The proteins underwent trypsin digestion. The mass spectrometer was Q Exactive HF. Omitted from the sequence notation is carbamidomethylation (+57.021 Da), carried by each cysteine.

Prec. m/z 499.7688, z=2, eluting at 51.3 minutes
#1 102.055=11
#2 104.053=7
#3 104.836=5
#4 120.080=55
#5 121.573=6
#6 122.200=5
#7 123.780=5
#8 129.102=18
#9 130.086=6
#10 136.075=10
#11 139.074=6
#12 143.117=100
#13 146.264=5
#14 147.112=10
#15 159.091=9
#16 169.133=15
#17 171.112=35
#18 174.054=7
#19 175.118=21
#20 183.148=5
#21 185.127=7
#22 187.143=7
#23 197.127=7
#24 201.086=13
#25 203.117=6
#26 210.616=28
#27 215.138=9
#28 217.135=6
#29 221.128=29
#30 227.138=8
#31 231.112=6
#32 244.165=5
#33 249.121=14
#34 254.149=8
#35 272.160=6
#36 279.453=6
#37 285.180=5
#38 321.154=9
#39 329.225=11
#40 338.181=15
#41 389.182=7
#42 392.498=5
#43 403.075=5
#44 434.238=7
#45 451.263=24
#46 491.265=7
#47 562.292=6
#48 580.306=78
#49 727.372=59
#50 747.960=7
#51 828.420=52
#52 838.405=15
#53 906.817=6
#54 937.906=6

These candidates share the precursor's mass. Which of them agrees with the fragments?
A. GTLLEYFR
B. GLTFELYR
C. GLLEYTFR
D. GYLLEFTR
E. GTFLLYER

Answer: B

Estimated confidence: 99%
Ions assigned: Imm-E = 102.06, Imm-F = 120.08, Imm-Y = 136.08, a2 = 143.12, b2 = 171.11, y1 = 175.12, internal LT-CO = 187.14, internal LT-H2O = 197.13, internal LT = 215.14, internal TF-CO = 221.13, internal TF-H2O = 231.11, a3 = 244.17, internal TF = 249.12, b3-H2O = 254.15, b3 = 272.16, y2-NH3 = 321.15, y2 = 338.18, y3-NH3 = 434.24, y3 = 451.26, y4-H2O = 562.29, y4 = 580.31, y5 = 727.37, y6 = 828.42